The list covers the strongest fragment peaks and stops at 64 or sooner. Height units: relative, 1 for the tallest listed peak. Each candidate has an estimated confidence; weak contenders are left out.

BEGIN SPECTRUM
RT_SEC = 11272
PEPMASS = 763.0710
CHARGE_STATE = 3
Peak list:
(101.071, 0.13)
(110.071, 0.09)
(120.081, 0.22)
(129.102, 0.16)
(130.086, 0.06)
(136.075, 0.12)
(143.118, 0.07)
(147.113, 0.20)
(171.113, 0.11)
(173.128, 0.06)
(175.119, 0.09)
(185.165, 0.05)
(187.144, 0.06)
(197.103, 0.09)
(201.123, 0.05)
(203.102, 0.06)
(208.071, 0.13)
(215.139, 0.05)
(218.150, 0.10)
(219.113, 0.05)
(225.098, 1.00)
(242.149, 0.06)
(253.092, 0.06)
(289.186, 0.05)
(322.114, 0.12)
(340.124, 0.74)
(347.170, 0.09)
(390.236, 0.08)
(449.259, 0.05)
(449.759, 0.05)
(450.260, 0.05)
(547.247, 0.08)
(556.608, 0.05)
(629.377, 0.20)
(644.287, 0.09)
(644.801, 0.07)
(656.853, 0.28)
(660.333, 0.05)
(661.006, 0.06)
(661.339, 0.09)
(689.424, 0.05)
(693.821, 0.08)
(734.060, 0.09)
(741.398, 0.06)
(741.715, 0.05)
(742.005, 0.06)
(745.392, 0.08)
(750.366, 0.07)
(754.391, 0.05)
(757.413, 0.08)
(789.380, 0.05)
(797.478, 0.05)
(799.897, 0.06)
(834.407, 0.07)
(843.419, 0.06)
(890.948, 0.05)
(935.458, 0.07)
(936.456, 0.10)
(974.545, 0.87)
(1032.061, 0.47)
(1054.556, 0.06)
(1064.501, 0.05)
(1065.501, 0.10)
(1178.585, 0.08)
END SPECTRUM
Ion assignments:
y1+ +K: 147.113
y2+ +A: 218.150
y3+ +A: 289.186
y4+ +T: 390.236
y7+ +SIV: 689.424
y18++: 974.545
y19++ +D: 1032.061
y20+++ +H: 734.060
b2+ +SH: 225.098
b3+ +D: 340.124
b11++: 644.287
b12++ +V: 693.821
b13++ +I: 750.366
b14++ +V: 799.897
b15++ +S: 843.419
y1-H2O+: 129.102
y1-NH3+: 130.086
y2-NH3+: 201.123
b3-H2O+: 322.114
b15-H2O++: 834.407
b16-H2O++: 890.948
a2+: 197.103
int. HD: 253.092
imm H: 110.071
Interpretation: SHDPEEAIRHDVIVSIVTAAK
Assignment confidence: very strong, 99%
Modified residues: none; Formula: C99H163N29O33; Monoisotopic mass: 2286.1968 Da; Matched intensity: 59%; Cleavages seen: 12 of 20; Protein: Sister chromatid cohesion protein PDS5 homolog B (PDS5B, Q9NTI5); Residues whose order the peaks leave open: P4-D11, I16-V17

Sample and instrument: Sample: Homo sapiens. Sample details: material: cell line; strain: 59M. The digest was prepared with trypsin. Ion dissociation was performed by HCD.